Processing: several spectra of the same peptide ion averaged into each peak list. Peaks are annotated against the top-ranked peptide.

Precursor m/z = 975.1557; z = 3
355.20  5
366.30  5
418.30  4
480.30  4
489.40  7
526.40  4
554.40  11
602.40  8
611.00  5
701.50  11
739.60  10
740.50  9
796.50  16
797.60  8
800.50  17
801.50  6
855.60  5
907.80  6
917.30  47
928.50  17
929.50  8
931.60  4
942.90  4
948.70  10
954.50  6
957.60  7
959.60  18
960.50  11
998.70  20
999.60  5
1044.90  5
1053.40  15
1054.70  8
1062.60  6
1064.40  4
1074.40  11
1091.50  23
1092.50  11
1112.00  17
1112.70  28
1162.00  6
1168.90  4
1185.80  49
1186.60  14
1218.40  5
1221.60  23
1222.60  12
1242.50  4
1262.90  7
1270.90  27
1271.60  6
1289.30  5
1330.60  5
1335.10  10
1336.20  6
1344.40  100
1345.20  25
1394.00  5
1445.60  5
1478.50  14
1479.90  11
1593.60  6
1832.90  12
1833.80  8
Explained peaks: y_4 = 418.30, y_5 +A = 489.40, y_6 +L = 602.40, y_7 +H = 739.60, y_8 +G = 796.50, y_9 +Y = 959.60, y_9++ = 480.30, y_10 +D = 1074.40, y_11 +F = 1221.60, y_14 +GSI = 1478.50, y_15 +D = 1593.60, y_18 +PAA = 1832.90, y_19++ +Y = 998.70, y_20++ +Q = 1062.60, y_21++ +V = 1112.00, y_22++ +F = 1185.80, y_24++ +GI = 1270.90, y_25++ +F = 1344.40, y_26++ +V = 1394.00, b_5 = 554.40, b_6 +F = 701.50, b_7 +V = 800.50, b_8 +Q = 928.50, b_9 +Y = 1091.50, b_13 = 1445.60, b_19++ = 1064.40, b_22++ +GHL = 1218.40, b_24++ +AA = 1289.30, b_3-H2O = 366.30, y_18++ or b_26+++ = 917.30, b_7 13C = 801.50, b_8 13C = 929.50, y_9 13C = 960.50, b_9 13C = 1092.50, y_11 13C = 1222.60, y_18 13C = 1833.80
Proposed sequence: HVFGIFVQYPAADGSIFDYGHLAATAR
Chance of being right: 0.99
Bonds covered: 19 of 26; Protein match: Putative glycine dehydrogenase (decarboxylating), mitochondrial (gcv2, Q09785); Taxon: Schizosaccharomyces pombe

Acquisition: Species: Schizosaccharomyces pombe. Ions fragmented via CID. Fragment m/z values are accurate only to about 0.5.